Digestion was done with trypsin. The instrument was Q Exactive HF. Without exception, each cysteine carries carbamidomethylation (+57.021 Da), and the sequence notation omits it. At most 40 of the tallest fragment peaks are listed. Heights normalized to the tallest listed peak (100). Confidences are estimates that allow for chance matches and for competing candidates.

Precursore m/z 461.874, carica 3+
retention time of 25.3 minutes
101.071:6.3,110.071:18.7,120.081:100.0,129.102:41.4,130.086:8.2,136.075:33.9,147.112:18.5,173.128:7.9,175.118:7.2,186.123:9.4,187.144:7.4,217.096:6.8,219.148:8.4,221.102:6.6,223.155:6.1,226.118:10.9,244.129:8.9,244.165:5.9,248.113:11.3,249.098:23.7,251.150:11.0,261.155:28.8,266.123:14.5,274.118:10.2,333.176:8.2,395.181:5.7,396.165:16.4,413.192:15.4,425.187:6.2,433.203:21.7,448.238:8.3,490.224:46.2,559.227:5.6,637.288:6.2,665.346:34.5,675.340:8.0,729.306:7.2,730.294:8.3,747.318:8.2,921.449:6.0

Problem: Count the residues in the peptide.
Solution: It has 12 residues.

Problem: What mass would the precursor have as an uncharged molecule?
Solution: 1382.600 Da. Working: subtract the proton mass 1.00728 from the m/z, then multiply by 3.

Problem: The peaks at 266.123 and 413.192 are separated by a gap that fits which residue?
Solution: Peak-to-peak difference 147.069; matches phenylalanine (F), residue mass 147.068.

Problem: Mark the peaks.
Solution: {"y_1 +K": 147.11, "y_2 +N": 261.16, "y_4 +GD": 433.20, "y_5 +G": 490.22, "y_6 +F": 637.29, "b_2 +QH": 266.12, "b_3 +F": 413.19, "b_6 +YGN": 747.32, "y_1-H2O": 129.10, "y_1-NH3": 130.09, "y_2-NH3": 244.13, "b_2-H2O": 248.11, "b_2-NH3": 249.10, "b_3-H2O": 395.18, "b_3-NH3": 396.17, "b_4-NH3": 559.23, "b_6-H2O": 729.31, "b_6-NH3": 730.29, "a_1": 101.07, "immonium H": 110.07, "immonium F": 120.08, "immonium Y": 136.08}

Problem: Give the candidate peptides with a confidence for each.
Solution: QHFYGNFGGDNK [high]

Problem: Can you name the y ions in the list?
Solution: y1, y2, y4, y5 and y6.

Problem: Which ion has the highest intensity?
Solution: The peak at m/z 120.081 is immonium F: the immonium ion of phenylalanine.

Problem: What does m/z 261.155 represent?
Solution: The peak at m/z 261.155 comes from y_2, that is, the last 2 residues (NK), charge 1+.